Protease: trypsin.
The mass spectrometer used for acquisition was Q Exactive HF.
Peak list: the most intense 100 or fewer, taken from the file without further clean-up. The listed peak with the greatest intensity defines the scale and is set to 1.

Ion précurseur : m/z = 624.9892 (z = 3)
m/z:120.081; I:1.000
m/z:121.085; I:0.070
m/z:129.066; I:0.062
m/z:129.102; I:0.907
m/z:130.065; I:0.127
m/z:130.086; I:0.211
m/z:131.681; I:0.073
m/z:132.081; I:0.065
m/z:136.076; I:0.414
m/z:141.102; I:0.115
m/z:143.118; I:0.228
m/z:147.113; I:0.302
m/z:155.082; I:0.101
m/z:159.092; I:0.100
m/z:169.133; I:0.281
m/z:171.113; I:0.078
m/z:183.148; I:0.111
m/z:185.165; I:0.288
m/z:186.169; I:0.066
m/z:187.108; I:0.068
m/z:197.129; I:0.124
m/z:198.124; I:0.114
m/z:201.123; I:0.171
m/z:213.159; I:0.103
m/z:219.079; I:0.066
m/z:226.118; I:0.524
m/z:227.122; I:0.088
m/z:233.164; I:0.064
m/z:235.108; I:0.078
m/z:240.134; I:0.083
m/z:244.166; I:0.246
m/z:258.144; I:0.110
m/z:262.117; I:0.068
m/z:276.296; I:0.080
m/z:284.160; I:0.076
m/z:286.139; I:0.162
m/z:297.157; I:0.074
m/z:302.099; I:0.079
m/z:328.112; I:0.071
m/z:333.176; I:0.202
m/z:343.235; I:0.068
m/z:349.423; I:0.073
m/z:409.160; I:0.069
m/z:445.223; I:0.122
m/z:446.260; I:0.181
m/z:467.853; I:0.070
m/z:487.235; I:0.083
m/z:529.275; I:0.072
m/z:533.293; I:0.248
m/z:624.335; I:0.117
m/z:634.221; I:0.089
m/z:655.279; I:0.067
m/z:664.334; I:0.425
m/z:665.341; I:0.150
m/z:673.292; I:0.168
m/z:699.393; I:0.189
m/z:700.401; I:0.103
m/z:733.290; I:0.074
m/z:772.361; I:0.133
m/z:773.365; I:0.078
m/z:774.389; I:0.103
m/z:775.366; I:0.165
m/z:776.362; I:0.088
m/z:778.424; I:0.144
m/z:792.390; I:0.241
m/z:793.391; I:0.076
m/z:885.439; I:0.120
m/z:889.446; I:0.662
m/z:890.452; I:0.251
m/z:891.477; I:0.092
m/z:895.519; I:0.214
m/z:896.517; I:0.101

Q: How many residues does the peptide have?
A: 17 residues.

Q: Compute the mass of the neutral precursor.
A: 1871.946 Da, where the mass equals 3 times (m/z − 1.00728).

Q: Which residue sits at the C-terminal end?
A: Lysine, written K.

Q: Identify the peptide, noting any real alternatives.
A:
  VIKGWDEGVPQMSLGEK, 99%

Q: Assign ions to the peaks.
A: 129.102 = y1-H2O, 130.086 = y1-NH3, 147.113 = y1, 159.092 = imm(W), 185.165 = a2, 186.169 = a2 isotope, 213.159 = b2, 258.144 = y2-H2O, 286.139 = int(EGV), 302.099 = int(DEG), 333.176 = y3, 445.223 = y8 2+, 446.260 = y4, 533.293 = y5, 664.334 = y6, 665.341 = y6 isotope, 774.389 = y7-H2O, 775.366 = y7-NH3, 792.390 = y7, 793.391 = y7 isotope, 885.439 = b8, 889.446 = y8, 890.452 = y8 isotope

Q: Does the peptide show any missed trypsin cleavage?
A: The chain stayed uncut after K3, which makes 1.

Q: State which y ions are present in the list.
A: y1, y3, y4, y5, y6, y7 and y8.

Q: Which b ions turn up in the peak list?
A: b2 and b8.

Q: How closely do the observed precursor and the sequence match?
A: Calculated m/z 624.9890 implies an error of +0.3 ppm.